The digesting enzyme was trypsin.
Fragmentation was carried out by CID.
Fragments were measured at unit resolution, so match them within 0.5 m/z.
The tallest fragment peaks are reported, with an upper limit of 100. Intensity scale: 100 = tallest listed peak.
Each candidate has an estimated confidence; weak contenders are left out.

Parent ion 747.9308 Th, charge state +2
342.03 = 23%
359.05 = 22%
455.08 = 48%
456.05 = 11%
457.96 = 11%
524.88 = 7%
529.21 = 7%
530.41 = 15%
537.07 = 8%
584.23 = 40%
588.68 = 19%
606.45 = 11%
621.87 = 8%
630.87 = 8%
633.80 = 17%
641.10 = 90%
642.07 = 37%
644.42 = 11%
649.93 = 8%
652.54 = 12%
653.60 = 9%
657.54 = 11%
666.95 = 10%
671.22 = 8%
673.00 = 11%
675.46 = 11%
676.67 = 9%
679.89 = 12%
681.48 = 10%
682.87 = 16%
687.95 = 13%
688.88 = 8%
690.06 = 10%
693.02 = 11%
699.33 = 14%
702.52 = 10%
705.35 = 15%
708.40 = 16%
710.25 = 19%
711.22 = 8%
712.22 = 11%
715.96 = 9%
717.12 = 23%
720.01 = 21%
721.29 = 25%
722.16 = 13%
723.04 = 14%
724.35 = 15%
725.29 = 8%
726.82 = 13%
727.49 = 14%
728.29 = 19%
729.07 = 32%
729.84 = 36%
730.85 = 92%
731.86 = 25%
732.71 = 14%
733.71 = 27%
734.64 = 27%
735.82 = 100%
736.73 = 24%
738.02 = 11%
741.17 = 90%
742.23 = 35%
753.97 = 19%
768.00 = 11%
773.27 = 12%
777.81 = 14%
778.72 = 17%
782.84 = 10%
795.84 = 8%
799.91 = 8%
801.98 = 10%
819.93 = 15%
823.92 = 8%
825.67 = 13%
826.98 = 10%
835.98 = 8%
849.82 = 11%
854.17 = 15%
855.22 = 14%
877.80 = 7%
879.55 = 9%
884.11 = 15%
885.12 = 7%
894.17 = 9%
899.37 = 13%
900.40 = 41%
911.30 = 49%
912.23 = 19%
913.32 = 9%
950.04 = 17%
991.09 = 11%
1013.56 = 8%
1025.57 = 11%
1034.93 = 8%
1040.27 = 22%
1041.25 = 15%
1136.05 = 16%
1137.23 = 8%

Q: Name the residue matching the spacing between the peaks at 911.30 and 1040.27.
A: Gap of 128.97 observed, consistent with residue mass 129.04 for glutamate (E).

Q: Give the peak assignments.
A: {"359.05": "y3", "529.21": "y5", "741.17": "y7", "911.30": "y9", "1040.27": "y10", "633.80": "y12²⁺", "342.03": "b3", "455.08": "b4", "584.23": "b5", "641.10": "b6", "456.05": "b4 M+1", "642.07": "b6 M+1", "742.23": "y7 M+1", "912.23": "y9 M+1", "1041.25": "y10 M+1"}

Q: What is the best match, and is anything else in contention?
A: (ac)-SVLIEGLPDAVALR
Probability: 99%